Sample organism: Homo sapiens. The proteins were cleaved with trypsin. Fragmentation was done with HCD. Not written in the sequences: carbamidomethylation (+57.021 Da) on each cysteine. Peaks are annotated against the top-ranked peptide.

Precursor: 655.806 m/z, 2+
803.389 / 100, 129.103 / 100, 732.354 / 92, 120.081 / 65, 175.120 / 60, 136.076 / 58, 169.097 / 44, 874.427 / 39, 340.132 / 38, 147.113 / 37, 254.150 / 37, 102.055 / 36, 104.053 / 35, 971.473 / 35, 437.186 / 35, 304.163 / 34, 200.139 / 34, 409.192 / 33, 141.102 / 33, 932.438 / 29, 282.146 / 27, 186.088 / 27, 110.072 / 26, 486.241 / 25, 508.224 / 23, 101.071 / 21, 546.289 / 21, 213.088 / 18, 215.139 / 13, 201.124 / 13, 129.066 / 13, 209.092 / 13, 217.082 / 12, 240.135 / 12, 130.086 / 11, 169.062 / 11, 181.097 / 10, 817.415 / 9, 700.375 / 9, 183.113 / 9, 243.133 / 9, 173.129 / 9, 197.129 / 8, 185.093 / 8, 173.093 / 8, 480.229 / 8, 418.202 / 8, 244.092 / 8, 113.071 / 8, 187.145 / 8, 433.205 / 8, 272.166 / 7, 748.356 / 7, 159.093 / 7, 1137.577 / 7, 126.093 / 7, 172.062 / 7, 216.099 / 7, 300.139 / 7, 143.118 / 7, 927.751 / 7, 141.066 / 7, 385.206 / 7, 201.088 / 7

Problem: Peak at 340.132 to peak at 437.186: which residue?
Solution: Taking the difference yields 97.054, in agreement with proline (P), residue mass 97.053.

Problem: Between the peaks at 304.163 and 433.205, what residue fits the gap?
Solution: Gap 129.042: glutamate (E), residue mass 129.043.

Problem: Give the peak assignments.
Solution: 175.120 -> y1 +R | 304.163 -> y2 +E | 433.205 -> y3 +E | 546.289 -> y4 +L | 732.354 -> y6 +GE | 803.389 -> y7 +A | 874.427 -> y8 +A | 971.473 -> y9 +P | 486.241 -> y9(2+) | 209.092 -> b2 +[Gln->pyro-Glu]-QP | 340.132 -> b3 +M | 437.186 -> b4 +P | 508.224 -> b5 +A | 181.097 -> a2 | 409.192 -> a4 | 480.229 -> a5 | 240.135 -> PAA internal | 300.139 -> MPA internal | 101.071 -> imm Q | 102.055 -> imm E | 104.053 -> imm M

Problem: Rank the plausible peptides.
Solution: [Gln->pyro-Glu]-QPMPAAGELEER
Assignment confidence: 99%
Next best: -

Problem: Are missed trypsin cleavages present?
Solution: Zero.

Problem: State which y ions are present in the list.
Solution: y1, y2, y3, y4, y6, y7, y8 and y9.